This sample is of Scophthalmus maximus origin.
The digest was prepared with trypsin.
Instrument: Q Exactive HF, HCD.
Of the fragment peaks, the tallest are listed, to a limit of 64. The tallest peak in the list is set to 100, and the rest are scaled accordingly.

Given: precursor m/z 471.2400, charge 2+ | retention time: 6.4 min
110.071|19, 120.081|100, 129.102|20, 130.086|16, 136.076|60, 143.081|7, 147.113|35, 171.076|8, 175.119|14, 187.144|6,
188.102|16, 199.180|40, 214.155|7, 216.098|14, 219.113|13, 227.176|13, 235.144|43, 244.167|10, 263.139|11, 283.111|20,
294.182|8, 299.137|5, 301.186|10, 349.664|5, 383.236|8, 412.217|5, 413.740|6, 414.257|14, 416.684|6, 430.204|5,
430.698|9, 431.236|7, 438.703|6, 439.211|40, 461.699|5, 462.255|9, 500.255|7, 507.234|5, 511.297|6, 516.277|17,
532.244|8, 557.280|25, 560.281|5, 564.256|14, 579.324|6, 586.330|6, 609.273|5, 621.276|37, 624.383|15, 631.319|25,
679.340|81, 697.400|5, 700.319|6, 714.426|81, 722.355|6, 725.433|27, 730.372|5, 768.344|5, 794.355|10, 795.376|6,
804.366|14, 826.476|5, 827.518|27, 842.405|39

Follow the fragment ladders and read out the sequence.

Given a precursor m/z of 471.2400 and a charge of 2+, the neutral mass equals 940.465 Da.

y ions read from the C-terminal end; the starting point is water plus a proton (19.018):
y1 147.113: +128.095 = K
y2 244.167: +97.054 = P
y3 301.186: +57.019 = G
y5 516.277: +215.091 = possibly N + T, or Q + S
y6 679.340: +163.063 = Y
y7 842.405: +163.065 = Y
Gap from the last y ion to MH+: 99.07 = V

These steps get as far as VYY[gap 215.091]GPK, leaving the gaps open.

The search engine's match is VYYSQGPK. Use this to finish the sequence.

SQ weighs 215.091, for the gap of 215.091.
Calculated mass 940.465 Da; observed 940.465 Da.

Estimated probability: 99%
Annotation: 679.34 is y6+; 136.08 is imm. Y; 235.14 is a2+; 842.41 is y7+; 147.11 is y1+; 129.10 is y1-H2O+; 516.28 is y5+; 130.09 is y1-NH3+; 263.14 is b2+; 244.17 is y2+; 301.19 is y3+; 412.22 is y4-NH3+